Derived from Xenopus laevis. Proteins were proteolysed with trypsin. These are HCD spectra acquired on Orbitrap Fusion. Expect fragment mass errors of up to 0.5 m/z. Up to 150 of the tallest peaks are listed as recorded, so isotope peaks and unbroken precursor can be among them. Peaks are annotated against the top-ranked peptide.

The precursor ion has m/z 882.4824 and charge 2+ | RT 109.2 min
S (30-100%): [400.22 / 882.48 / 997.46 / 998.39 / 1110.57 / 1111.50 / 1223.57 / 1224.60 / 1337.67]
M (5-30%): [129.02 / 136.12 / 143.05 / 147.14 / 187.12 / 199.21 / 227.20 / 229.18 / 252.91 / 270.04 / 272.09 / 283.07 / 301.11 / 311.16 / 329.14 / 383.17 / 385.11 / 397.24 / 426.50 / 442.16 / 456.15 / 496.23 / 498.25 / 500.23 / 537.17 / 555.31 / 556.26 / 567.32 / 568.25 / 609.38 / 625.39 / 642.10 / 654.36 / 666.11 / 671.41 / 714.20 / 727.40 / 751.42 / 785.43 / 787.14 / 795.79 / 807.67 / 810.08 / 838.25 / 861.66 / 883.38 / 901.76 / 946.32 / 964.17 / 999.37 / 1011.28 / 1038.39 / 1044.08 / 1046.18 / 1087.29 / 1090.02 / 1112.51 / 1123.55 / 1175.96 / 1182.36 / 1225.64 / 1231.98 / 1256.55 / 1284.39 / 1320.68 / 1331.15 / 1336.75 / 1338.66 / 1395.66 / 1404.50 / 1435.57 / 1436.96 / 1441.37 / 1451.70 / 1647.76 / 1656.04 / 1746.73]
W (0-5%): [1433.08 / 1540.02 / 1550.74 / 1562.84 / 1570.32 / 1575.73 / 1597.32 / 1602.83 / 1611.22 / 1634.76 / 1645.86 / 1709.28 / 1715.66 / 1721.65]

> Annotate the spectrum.
147.14 y1
567.32 y5
785.43 y7
997.46 y9
1110.57 y10
1223.57 y11
1336.75 y12
272.09 b3
329.14 b4
654.36 b7
229.18 y2-NH3
1647.76 y16-NH3
311.16 b4-H2O
301.11 a4
400.22 a5
129.02 a2 or y1-H2O
998.39 y9 iso1

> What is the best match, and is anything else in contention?
VGDGVLLLPDAFSFSVK
P(correct): 99%